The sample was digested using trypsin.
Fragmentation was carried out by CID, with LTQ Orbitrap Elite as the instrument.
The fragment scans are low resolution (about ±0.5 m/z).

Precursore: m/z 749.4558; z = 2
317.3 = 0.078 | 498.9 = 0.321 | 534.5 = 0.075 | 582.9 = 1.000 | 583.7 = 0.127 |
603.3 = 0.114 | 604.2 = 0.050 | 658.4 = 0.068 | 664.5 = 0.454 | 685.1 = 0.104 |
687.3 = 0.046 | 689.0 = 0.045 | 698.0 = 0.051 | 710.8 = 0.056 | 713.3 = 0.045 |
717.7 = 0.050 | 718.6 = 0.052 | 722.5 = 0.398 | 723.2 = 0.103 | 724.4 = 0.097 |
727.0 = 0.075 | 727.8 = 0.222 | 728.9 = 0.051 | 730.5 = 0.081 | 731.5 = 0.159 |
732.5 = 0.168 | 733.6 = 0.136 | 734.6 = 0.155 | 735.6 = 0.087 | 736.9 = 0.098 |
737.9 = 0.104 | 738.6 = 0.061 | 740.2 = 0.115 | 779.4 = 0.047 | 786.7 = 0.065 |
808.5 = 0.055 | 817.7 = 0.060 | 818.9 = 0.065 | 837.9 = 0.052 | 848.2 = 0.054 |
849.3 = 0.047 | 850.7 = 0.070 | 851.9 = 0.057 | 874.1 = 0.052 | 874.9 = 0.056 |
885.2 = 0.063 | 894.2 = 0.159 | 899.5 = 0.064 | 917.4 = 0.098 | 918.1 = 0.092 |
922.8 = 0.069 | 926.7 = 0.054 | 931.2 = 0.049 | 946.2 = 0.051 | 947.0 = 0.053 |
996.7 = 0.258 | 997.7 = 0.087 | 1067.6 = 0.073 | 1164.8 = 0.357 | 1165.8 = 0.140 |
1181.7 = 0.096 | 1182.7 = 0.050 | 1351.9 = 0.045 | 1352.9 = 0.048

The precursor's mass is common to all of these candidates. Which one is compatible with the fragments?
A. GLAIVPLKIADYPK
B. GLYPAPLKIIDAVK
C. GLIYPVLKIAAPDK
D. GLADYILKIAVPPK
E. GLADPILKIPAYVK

(B)
Ion matches (b and y): 2 for A, 13 for B, 5 for C, 3 for D and 5 for E.

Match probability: 99%
Interpreted peaks:
y3 +AVK 317.3
y6 +IID 658.4
y7 +K 786.7
y8 +L 899.5
y9 +P 996.7
y9++ 498.9
y10 +A 1067.6
y11 +P 1164.8
y11++ 582.9
y12++ +Y 664.5
b11 1181.7
b13 +AV 1351.9
y9 M+1 997.7
y11 M+1 1165.8
b11 M+1 1182.7
b13 M+1 1352.9